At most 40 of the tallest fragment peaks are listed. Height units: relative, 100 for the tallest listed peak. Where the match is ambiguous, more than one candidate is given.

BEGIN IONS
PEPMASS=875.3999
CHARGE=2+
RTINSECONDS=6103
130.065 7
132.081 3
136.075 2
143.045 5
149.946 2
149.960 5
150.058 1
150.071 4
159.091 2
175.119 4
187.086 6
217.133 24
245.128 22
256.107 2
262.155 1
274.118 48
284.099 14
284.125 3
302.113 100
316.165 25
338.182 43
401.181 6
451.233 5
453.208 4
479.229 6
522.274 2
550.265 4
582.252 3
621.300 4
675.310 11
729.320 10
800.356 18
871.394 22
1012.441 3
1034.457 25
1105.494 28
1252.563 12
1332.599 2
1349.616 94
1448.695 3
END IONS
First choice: DWVPFAYAAFEDYR 0.99
Modifications: none; Elemental formula: C85H108N18O23; Calculated mass: 1748.7835 Da; Error: +1.0 ppm; Intensity explained: 92%; Bond coverage: 12 of 13; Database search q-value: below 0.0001; Source protein: Flavin-dependent thymidylate synthase (thyX, A1B0K1); Organism: Paracoccus denitrificans
Assigned peaks:
| m/z | ion |
|---|---|
| 175.12 | y1 |
| 338.18 | y2 |
| 453.21 | y3 |
| 582.25 | y4 |
| 729.32 | y5 |
| 800.36 | y6 |
| 871.39 | y7 |
| 1034.46 | y8 |
| 1105.49 | y9 |
| 1252.56 | y10 |
| 1349.62 | y11 |
| 675.31 | y11^2 |
| 1448.70 | y12 |
| 302.11 | b2 |
| 401.18 | b3 |
| 1332.60 | y11-17 |
| 284.10 | b2-18 |
| 274.12 | a2 |
| 217.13 | int. PF-28 |
| 245.13 | int. PF |
| 316.17 | int. PFA |
| 479.23 | int. PFAY |
| 550.27 | int. PFAYA |
| 621.30 | int. PFAYAA |
| 136.08 | immonium Y |
| 159.09 | immonium W |

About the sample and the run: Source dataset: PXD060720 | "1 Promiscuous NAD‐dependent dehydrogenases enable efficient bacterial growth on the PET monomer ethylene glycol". Species of origin: Paracoccus denitrificans SD1. Recorded for this sample: material: cells. Digestion protease: trypsin. Acquisition: HCD on Orbitrap Exploris 480.